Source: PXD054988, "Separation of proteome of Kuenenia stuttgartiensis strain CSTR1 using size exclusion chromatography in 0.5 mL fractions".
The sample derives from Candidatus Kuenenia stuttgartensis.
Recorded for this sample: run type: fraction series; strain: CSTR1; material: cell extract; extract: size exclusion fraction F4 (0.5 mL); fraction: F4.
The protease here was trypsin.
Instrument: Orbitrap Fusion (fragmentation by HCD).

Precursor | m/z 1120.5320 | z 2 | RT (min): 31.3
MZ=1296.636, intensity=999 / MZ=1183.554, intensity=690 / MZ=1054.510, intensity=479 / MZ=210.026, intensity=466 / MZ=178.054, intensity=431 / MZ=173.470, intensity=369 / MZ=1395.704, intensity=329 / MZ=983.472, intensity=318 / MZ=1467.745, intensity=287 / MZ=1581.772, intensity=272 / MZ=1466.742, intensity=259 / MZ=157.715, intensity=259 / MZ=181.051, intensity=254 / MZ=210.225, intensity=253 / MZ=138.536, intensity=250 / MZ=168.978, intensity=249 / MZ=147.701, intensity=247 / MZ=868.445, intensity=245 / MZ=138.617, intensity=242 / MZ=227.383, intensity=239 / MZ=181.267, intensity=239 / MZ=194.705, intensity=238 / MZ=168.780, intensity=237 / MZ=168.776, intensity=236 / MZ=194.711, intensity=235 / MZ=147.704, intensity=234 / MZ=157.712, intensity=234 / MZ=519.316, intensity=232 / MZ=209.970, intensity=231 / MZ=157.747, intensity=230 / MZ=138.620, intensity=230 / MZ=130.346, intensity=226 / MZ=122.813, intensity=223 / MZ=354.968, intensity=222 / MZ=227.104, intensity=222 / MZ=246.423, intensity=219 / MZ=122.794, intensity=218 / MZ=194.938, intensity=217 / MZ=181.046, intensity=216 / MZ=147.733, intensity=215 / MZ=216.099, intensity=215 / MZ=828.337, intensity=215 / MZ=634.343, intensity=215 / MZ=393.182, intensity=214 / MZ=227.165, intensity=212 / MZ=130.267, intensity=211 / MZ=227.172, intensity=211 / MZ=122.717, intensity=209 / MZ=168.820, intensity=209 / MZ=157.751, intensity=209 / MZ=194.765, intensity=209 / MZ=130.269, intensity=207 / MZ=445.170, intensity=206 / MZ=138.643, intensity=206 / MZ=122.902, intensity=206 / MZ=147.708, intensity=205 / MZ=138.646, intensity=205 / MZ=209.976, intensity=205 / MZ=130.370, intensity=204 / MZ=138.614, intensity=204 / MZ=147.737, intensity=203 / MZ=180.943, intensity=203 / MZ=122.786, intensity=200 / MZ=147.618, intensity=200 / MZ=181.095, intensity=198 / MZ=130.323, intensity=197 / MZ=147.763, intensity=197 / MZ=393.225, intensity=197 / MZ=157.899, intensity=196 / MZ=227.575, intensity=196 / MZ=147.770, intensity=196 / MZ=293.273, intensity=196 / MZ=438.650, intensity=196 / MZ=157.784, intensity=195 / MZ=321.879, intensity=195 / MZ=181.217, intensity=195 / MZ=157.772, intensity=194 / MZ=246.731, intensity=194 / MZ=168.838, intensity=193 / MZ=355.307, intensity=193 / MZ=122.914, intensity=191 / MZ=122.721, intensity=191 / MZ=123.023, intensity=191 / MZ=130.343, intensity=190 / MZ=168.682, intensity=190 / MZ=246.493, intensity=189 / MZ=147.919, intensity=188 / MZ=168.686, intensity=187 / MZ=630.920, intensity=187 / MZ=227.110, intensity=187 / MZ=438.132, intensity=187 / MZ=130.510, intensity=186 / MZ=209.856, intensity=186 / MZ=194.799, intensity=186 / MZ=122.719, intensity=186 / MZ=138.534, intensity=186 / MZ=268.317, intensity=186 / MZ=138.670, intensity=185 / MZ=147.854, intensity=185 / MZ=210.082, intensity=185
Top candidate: TNNDTLDAVLEADAYDATSIK
Confidence: 0.99
Molecular formula: C94H150N24O39
Calculated monoisotopic mass: 2239.0492 Da
Mass error: +0.1 ppm
Matched intensity: 21%
Cleavages seen: 12 of 20
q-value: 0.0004
Fragment matches: 216.099 = b2+ | 445.170 = b4+ | 519.316 = y5+ | 634.343 = y6+ | 828.337 = b8-NH3+ | 868.445 = y8+ | 983.472 = y9+ | 1054.510 = y10+ | 1183.554 = y11+ | 1296.636 = y12+ | 1395.704 = y13+ | 1466.742 = y14+ | 1467.745 = y14+ M+1 | 1581.772 = y15+